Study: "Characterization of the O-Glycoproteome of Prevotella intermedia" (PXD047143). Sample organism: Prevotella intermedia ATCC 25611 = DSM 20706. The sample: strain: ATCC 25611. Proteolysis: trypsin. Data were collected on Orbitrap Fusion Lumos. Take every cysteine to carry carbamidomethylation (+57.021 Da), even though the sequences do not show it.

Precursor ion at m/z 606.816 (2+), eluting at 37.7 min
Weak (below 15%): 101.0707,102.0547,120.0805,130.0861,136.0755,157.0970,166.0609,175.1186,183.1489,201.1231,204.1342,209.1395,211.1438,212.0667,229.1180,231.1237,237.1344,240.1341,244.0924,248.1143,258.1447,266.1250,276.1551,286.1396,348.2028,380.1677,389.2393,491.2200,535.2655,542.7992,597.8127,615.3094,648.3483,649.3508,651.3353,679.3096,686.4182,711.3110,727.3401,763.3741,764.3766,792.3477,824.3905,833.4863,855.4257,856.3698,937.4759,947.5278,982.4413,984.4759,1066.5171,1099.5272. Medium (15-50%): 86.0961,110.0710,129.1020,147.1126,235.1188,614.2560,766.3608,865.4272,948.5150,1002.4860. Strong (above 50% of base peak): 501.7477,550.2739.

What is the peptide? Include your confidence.
  LPHVDFDLEK, probability 99%

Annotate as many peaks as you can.
* 86.0961 = L/I immonium
* 102.0547 = E immonium
* 110.0710 = H immonium
* 120.0805 = F immonium
* 129.1020 = y_1-H2O
* 130.0861 = y_1-NH3
* 147.1126 = y_1
* 183.1489 = a_2
* 201.1231 = int(DL-CO)
* 209.1395 = int(HV-CO)
* 211.1438 = b_2
* 229.1180 = int(DL)
* 235.1188 = int(PH)
* 237.1344 = int(HV)
* 258.1447 = y_2-H2O
* 276.1551 = y_2
* 348.2028 = b_3
* 389.2393 = y_3
* 501.7477 = y_8++
* 550.2739 = y_9++
* 597.8127 = precursor-H2O++
* 651.3353 = y_5
* 711.3110 = int(PHVDFD)
* 766.3608 = y_6
* 824.3905 = b_7
* 865.4272 = y_7
* 937.4759 = b_8
* 984.4759 = y_8-H2O
* 1002.4860 = y_8
* 1066.5171 = b_9

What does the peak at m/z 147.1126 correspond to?
m/z 147.1126 is identified as y_1, representing the last residue (K), charge 1+.

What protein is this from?
4-diphosphocytidyl-2-C-methyl-D-erythritol kinase (ispE, A0A2M8TJ77), residues 82 to 91.

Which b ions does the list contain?
b2, b3, b7, b8 and b9.

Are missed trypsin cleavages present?
No missed cleavages.